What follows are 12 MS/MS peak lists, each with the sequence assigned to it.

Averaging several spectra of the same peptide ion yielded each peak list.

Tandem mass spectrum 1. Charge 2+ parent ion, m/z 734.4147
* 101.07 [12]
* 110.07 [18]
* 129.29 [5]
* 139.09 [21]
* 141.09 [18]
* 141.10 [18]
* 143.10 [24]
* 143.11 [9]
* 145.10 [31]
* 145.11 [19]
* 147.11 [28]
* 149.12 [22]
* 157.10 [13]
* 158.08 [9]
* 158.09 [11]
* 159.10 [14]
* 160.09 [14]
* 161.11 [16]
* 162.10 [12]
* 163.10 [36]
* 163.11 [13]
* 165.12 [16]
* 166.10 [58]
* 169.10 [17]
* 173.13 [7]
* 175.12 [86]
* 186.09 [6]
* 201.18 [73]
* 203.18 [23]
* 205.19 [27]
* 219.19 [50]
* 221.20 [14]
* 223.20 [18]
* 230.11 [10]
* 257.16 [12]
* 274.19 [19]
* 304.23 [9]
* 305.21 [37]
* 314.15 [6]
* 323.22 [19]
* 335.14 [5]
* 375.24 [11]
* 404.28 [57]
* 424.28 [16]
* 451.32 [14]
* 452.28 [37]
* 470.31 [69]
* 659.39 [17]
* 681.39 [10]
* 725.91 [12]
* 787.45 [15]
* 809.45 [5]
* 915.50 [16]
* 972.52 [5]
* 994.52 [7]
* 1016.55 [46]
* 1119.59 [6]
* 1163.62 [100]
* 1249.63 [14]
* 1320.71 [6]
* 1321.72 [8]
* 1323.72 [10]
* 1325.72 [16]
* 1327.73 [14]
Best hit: [iTRAQ8plex]-FTQQGQVTVR
Posterior probability: 99%
Stretches of unproven order: G5-Q6
Marked peaks: imm(Q) = 101.07; y1-NH3 = 158.09; y1 = 175.12; y2-NH3 = 257.16; y2 = 274.19; cleaved tag = 305.21; int QQG = 314.15; y3 = 375.24; a1 = 424.28; b1 = 452.28; y6 = 659.39; b3 = 681.39; precursor-NH3^2+ = 725.91; y7 = 787.45; b4 = 809.45; y8 = 915.50; b6 = 994.52; y9 = 1016.55

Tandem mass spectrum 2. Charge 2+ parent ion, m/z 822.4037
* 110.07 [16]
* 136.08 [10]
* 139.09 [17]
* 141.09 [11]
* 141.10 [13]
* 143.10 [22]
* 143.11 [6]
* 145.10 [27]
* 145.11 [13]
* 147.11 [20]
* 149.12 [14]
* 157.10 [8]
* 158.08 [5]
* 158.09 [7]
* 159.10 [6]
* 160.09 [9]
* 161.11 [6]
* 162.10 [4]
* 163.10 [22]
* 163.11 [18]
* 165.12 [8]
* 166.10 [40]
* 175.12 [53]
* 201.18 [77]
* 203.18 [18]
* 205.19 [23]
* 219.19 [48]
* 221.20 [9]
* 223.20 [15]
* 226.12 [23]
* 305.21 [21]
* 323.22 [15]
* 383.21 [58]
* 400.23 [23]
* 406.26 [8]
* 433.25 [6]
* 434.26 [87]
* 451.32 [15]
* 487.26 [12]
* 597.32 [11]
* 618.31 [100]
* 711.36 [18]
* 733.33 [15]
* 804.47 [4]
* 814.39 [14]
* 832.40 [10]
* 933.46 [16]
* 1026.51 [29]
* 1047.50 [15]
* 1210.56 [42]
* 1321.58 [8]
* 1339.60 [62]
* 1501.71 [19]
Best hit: [iTRAQ8plex]-EYNTVDMSPQR
Posterior probability: 99%
Stretches of unproven order: P9-Q10
Marked peaks: imm(Y) = 136.08; y1-NH3 = 158.09; y1 = 175.12; int PQ = 226.12; cleaved tag = 305.21; y3-NH3 = 383.21; y3 = 400.23; a1 = 406.26; b1 = 434.26; y4 = 487.26; y5 = 618.31; b3 = 711.36; y6 = 733.33; y7-H2O = 814.39; y7 = 832.40; y8 = 933.46; b6 = 1026.51; y9 = 1047.50; y10 = 1210.56

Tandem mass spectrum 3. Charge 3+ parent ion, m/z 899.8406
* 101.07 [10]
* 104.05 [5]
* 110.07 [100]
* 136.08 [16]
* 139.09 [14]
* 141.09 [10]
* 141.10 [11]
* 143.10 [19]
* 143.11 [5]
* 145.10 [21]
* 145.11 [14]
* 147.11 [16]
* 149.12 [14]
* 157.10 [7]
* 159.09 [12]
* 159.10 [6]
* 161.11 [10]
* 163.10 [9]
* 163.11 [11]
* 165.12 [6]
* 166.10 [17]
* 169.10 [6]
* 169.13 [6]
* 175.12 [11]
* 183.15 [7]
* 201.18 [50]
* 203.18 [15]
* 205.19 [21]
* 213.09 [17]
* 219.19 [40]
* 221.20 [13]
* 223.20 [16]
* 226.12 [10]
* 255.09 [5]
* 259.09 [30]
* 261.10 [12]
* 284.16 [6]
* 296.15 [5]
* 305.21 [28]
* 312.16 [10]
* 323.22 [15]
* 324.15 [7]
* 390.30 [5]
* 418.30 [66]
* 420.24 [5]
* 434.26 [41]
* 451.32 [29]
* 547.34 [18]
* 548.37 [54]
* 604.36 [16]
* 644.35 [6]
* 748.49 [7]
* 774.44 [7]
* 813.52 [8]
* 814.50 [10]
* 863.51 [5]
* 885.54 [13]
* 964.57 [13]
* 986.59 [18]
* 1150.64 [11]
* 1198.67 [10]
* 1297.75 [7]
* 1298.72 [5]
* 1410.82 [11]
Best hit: [iTRAQ8plex]-EIGPLATPDVLHWTDSLPK[iTRAQ8plex]
Posterior probability: 99%
Stretches of unproven order: P4-L5, P8-D9, S16-L17
Marked peaks: imm(H) = 110.07; imm(W) = 159.09; cleaved tag = 305.21; int PDV = 312.16; b1 = 434.26; y1 = 451.32; b2 = 547.34; y2 = 548.37; b3 = 604.36; y8^2+ = 644.35; y4 = 748.49; b12^2+ = 774.44; b5 = 814.50; y5 = 863.51; b6 = 885.54; y6 = 964.57; b7 = 986.59; y7 = 1150.64; b9 = 1198.67; b10 = 1297.75; b11 = 1410.82

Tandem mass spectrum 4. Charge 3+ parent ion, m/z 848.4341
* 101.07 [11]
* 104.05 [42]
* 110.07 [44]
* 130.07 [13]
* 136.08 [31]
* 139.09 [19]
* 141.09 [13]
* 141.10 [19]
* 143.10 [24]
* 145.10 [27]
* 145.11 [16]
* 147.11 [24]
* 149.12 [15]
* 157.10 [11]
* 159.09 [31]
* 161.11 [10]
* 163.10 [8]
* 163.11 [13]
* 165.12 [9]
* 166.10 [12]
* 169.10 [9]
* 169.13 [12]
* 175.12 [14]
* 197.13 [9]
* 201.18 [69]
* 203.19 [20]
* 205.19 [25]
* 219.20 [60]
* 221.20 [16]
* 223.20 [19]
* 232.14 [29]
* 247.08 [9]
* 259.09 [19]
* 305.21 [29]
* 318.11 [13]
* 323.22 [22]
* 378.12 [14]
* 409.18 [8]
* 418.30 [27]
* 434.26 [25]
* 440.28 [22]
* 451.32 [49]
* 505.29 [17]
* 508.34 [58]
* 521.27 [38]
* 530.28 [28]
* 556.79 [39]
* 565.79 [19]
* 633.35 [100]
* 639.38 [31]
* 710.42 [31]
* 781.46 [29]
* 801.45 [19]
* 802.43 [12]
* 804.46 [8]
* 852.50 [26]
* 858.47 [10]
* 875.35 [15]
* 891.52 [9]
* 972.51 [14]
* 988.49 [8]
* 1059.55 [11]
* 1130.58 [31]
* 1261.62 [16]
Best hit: [iTRAQ8plex]-EAQPAGNSAMMDALAAAMGK[iTRAQ8plex]
Posterior probability: 99%
Stretches of unproven order: P4-A5, M11-L14
Marked peaks: imm(Q) = 101.07; imm(M) = 104.05; cleaved tag = 305.21; int MDA = 318.11; int MMD = 378.12; b1 = 434.26; y1 = 451.32; b2 = 505.29; y2 = 508.34; b3 = 633.35; y3 = 639.38; y4 = 710.42; y5 = 781.46; b5 = 801.45; y6 = 852.50; b6 = 858.47; b7 = 972.51; b8 = 1059.55; b9 = 1130.58; b10 = 1261.62

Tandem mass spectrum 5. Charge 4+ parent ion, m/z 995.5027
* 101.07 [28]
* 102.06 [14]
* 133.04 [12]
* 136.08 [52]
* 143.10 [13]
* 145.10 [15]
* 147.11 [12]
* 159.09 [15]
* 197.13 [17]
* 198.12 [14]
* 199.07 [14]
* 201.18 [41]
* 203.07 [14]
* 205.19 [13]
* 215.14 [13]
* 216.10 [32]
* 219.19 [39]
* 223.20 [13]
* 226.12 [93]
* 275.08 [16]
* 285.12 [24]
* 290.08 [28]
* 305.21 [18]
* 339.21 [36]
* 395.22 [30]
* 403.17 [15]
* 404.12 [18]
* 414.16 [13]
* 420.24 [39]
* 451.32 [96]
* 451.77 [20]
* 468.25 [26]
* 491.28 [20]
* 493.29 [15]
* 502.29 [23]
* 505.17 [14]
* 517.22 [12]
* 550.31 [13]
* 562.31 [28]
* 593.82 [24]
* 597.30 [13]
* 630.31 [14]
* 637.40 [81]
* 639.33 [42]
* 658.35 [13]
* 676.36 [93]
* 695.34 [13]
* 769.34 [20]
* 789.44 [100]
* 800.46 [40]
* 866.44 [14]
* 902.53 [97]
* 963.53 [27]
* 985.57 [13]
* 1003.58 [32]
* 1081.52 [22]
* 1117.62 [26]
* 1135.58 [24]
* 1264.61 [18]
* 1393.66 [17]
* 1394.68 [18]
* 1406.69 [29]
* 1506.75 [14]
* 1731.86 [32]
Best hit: [iTRAQ8plex]-DAANLLTNC[Carbamidomethyl]EIVVDSSQLPQLEEGDYYWK[iTRAQ8plex]
Posterior probability: 99%
Stretches of unproven order: C9-E10, I11-L18, P19-Q20, G24-D25
Marked peaks: imm(Q) = 101.07; imm(E) = 102.06; imm(C(cam)) = 133.04; imm(Y) = 136.08; imm(W) = 159.09; int LT-H2O = 197.13; int PQ-CO = 198.12; int DS = 203.07; int LT = 215.14; int TN = 216.10; int PQ = 226.12; int NC[Carbamidomethyl] = 275.08; int C[Carbamidomethyl]E = 290.08; cleaved tag = 305.21; int QLP = 339.21; int C[Carbamidomethyl]EI = 403.17; int NC[Carbamidomethyl]E = 404.12; b1 = 420.24; y1 = 451.32; int PQLE = 468.25; b2 = 491.28; int TNC[Carbamidomethyl]E = 505.17; int NC[Carbamidomethyl]EI = 517.22; b3 = 562.31; y2 = 637.40; b4-H2O = 658.35; b4 = 676.36; b5 = 789.44; y3 = 800.46; y11^2+ = 866.44; b6 = 902.53; y4 = 963.53; b7-H2O = 985.57; b7 = 1003.58; b8 = 1117.62; y6 = 1135.58; y7 = 1264.61; y8 = 1393.66; y8 isotope = 1394.68; b10 = 1406.69; y9 = 1506.75; y11 = 1731.86

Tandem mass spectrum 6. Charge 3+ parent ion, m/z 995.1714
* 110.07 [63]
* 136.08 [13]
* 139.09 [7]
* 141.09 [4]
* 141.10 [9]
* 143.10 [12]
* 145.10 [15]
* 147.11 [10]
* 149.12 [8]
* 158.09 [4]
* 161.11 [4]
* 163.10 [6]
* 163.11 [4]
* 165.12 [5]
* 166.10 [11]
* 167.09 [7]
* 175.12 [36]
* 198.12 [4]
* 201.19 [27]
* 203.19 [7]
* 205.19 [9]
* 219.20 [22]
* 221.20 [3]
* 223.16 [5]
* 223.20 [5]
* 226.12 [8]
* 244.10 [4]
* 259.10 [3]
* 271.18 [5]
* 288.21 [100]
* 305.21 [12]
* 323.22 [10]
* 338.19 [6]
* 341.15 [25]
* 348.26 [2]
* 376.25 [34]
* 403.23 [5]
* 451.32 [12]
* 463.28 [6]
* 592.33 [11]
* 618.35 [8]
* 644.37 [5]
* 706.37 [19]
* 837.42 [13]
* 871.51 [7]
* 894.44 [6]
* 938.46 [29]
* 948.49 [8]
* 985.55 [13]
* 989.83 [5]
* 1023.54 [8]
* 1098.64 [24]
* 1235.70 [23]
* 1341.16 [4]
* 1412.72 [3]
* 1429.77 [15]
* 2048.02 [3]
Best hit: [iTRAQ8plex]-ASENMTPQDYIGHHLNNLQLDLR
Posterior probability: 99%
Stretches of unproven order: P7-I11, G12-H13, N17-L18, Q19-L20
Marked peaks: imm(H) = 110.07; imm(Y) = 136.08; y1-NH3 = 158.09; y1 = 175.12; int PQ-CO = 198.12; int PQ = 226.12; int EN = 244.10; y2-NH3 = 271.18; y2 = 288.21; cleaved tag = 305.21; int PQD = 341.15; a1 = 348.26; b1 = 376.25; y3 = 403.23; b2 = 463.28; b3 = 592.33; y10^2+ = 618.35; y5 = 644.37; b4 = 706.37; b5 = 837.42; y7 = 871.51; b6 = 938.46; y8 = 985.55; y17^2+ = 1023.54; y9 = 1098.64; y10 = 1235.70; y12 = 1429.77

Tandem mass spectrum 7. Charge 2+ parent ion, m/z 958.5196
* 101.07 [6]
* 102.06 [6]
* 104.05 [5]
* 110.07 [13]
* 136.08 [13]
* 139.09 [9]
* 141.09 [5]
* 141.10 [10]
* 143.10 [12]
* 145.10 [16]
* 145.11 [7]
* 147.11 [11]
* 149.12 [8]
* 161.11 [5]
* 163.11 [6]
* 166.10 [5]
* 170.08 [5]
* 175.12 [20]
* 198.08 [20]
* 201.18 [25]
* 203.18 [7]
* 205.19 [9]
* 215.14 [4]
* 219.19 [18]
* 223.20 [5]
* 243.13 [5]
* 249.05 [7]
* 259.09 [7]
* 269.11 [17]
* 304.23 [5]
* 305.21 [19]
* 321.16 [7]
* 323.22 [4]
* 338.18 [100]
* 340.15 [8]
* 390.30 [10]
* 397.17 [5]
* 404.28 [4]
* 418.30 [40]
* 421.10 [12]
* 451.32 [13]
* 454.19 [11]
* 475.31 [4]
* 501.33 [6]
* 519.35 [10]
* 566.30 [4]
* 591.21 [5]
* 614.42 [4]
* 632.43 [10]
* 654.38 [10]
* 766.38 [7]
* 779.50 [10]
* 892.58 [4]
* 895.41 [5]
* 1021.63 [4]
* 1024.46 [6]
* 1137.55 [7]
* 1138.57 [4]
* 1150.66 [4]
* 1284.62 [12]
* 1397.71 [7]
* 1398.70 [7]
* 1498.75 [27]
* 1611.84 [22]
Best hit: [iTRAQ8plex]-ITLFLEEAELDYR
Posterior probability: 99%
Stretches of unproven order: A8-E9, L10-D11
Marked peaks: imm(E) = 102.06; imm(Y) = 136.08; y1 = 175.12; int TL = 215.14; int LE = 243.13; int EE = 259.09; cleaved tag = 305.21; y2-NH3 = 321.16; y2 = 338.18; a1 = 390.30; b1 = 418.30; b2-H2O = 501.33; b2 = 519.35; y4 = 566.30; b3-H2O = 614.42; b3 = 632.43; y6 = 766.38; b4 = 779.50; b5 = 892.58; y7 = 895.41; b6 = 1021.63; y8 = 1024.46; y9 = 1137.55; y9 isotope = 1138.57; b7 = 1150.66; y10 = 1284.62; y11 = 1397.71; y11 isotope = 1398.70; y12 = 1498.75

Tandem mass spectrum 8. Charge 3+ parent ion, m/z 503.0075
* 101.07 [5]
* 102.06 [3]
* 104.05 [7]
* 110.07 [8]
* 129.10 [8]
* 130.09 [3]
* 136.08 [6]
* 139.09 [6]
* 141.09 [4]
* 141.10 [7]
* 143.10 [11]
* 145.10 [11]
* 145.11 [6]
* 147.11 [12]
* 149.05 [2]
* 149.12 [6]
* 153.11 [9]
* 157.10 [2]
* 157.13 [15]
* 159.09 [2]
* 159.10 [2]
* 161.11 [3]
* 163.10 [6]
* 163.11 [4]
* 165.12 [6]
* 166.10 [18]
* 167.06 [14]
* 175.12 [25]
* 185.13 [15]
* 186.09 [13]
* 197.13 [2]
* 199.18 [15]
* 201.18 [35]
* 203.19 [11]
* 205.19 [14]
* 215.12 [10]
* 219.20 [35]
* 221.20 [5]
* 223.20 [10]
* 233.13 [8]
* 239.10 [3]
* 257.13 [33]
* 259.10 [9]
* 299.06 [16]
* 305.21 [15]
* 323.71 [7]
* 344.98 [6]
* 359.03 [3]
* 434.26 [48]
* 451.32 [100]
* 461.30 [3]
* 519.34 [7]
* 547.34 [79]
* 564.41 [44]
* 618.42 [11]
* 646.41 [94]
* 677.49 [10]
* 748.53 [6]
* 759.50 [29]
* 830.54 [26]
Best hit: [iTRAQ8plex]-ELVIALIK[iTRAQ8plex]
Posterior probability: 99%
Stretches of unproven order: none
Marked peaks: imm(E) = 102.06; int IA-CO = 157.13; int IA = 185.13; cleaved tag = 305.21; b1 = 434.26; y1 = 451.32; a2 = 519.34; b2 = 547.34; y2 = 564.41; a3 = 618.42; b3 = 646.41; y3 = 677.49; y4 = 748.53; b4 = 759.50; b5 = 830.54

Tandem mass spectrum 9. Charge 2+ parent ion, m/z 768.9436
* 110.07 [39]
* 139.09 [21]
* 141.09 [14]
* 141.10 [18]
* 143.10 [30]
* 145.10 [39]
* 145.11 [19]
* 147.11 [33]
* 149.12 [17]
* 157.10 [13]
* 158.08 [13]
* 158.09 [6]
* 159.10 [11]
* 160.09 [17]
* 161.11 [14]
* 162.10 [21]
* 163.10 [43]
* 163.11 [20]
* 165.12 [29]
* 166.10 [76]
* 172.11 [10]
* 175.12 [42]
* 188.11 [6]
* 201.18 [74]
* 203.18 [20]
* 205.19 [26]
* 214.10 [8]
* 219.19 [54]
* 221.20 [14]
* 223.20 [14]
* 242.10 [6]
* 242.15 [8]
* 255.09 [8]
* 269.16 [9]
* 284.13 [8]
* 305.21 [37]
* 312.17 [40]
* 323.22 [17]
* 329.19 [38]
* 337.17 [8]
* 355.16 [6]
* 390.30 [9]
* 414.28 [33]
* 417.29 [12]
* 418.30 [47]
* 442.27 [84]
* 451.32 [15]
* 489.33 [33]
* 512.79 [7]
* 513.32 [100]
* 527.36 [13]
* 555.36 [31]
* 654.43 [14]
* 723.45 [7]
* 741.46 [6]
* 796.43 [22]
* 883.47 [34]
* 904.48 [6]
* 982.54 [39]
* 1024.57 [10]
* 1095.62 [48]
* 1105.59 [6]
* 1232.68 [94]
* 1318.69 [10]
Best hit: [iTRAQ8plex]-HLVSPADALPGR
Posterior probability: 99%
Stretches of unproven order: P5-D7, P10-G11
Marked peaks: imm(H) = 110.07; y1-NH3 = 158.09; y1 = 175.12; int PAD = 284.13; cleaved tag = 305.21; y3-NH3 = 312.17; y3 = 329.19; int PADA = 355.16; a1 = 414.28; b1 = 442.27; b7^2+ = 512.79; y5 = 513.32; a2 = 527.36; b2 = 555.36; b3 = 654.43; b4-H2O = 723.45; b4 = 741.46; y8 = 796.43; y9 = 883.47; y10 = 982.54; b7 = 1024.57; b8 = 1095.62

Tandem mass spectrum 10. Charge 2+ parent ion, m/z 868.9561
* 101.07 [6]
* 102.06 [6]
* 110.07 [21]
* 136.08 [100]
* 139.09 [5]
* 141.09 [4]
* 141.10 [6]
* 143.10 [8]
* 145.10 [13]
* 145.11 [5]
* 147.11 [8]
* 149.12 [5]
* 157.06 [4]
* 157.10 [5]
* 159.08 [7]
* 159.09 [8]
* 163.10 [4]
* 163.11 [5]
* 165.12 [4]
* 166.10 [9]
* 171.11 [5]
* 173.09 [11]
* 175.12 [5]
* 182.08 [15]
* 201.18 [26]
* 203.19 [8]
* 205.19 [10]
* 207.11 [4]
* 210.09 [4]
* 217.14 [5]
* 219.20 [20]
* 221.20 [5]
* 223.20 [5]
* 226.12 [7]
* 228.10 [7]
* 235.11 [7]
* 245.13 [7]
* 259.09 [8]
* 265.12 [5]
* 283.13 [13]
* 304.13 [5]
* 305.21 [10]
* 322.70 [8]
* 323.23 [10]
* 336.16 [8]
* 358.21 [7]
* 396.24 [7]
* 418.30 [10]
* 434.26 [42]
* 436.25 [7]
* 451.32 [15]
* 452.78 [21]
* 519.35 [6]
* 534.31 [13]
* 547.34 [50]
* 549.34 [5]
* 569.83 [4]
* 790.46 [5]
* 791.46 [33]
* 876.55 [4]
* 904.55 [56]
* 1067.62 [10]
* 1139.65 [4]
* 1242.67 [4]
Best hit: [iTRAQ8plex]-EIPFLYASSAATY
Posterior probability: 99%
Stretches of unproven order: P3-F4, A7-A11
Marked peaks: imm(E) = 102.06; imm(Y) = 136.08; int AT-CO = 145.10; int AS = 159.08; int AT = 173.09; y1 = 182.08; int YA-CO = 207.11; int PF-CO = 217.14; int YA = 235.11; int PF = 245.13; y2-H2O = 265.12; y2 = 283.13; cleaved tag = 305.21; y3-H2O = 336.16; int IPF = 358.21; b1 = 434.26; a2 = 519.35; b2 = 547.34; b4 = 791.46; a5 = 876.55; b5 = 904.55; b6 = 1067.62

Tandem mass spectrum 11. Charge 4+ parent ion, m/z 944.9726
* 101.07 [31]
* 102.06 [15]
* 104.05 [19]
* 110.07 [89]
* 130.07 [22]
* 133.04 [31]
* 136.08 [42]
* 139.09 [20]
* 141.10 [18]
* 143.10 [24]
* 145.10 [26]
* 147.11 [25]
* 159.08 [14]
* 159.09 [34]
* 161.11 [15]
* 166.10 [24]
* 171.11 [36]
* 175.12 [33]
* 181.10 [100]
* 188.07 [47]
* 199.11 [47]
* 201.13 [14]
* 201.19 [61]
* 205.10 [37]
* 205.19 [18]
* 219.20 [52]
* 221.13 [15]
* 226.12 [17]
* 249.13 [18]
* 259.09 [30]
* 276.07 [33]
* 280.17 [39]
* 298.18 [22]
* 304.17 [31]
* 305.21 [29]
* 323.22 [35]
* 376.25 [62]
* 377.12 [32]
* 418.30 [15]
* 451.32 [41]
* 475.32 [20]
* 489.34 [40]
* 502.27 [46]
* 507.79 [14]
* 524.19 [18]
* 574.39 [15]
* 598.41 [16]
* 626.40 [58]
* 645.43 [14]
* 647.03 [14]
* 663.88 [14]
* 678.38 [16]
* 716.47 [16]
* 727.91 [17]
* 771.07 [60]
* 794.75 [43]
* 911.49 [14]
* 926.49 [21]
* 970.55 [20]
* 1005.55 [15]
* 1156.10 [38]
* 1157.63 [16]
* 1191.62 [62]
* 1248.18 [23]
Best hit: [iTRAQ8plex]-AIHPQYLAQQISHFAADDAIFTC[Carbamidomethyl]DVGTPTVW
Posterior probability: 90%
Stretches of unproven order: P4-Y6, L7-Q9, I11-F14, A16-D18, I20-T27, P28-T29
Marked peaks: imm(Q) = 101.07; imm(H) = 110.07; imm(C(cam)) = 133.04; imm(Y) = 136.08; imm(W) = 159.09; y1 = 205.10; int PTV-H2O = 280.17; int PTV = 298.18; y2 = 304.17; cleaved tag = 305.21; b1 = 376.25; int TC[Carbamidomethyl]D = 377.12; b2 = 489.34; y4 = 502.27; b6^2+ = 507.79; int FTC[Carbamidomethyl]D = 524.19; a3 = 598.41; b3 = 626.40; b14^3+ = 647.03; b9^2+ = 663.88; b10^2+ = 727.91; b18^3+ = 771.07; b19^3+ = 794.75; b15^2+ = 1005.55; b18^2+ = 1156.10; b19^2+ = 1191.62

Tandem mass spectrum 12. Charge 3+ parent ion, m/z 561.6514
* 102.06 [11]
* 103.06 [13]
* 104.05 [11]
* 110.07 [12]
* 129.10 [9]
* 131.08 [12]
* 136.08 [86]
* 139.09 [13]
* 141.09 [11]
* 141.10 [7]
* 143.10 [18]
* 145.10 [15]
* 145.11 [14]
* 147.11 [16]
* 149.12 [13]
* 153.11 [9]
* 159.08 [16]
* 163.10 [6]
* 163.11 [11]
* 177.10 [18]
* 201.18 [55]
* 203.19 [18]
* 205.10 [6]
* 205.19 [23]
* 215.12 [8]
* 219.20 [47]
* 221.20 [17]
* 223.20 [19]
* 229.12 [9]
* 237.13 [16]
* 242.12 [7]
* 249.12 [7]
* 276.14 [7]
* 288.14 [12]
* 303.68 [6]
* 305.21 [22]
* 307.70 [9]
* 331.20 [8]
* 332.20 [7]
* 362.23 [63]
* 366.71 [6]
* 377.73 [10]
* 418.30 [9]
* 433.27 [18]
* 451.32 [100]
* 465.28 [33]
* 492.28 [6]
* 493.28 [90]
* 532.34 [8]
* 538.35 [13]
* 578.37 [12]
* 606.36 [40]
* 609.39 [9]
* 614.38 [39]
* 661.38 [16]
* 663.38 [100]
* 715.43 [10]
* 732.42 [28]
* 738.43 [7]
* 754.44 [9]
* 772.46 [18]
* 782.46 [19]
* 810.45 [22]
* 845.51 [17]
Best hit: [iTRAQ8plex]-GMLGFTGTYK[iTRAQ8plex]
Posterior probability: 99%
Stretches of unproven order: none
Marked peaks: imm(M) = 104.05; int TG-CO = 131.08; imm(Y) = 136.08; int TG = 159.08; int GF-CO = 177.10; int GF = 205.10; int FT = 249.12; cleaved tag = 305.21; y2^2+ = 307.70; b1 = 362.23; y4-H2O^2+ = 377.73; y1 = 451.32; a2 = 465.28; b2 = 493.28; a3 = 578.37; b3 = 606.36; y2 = 614.38; b4 = 663.38; y3 = 715.43; y4-H2O = 754.44; y4 = 772.46; a5 = 782.46; b5 = 810.45

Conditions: The sample was taken from Escherichia coli. Acquired with HCD fragmentation.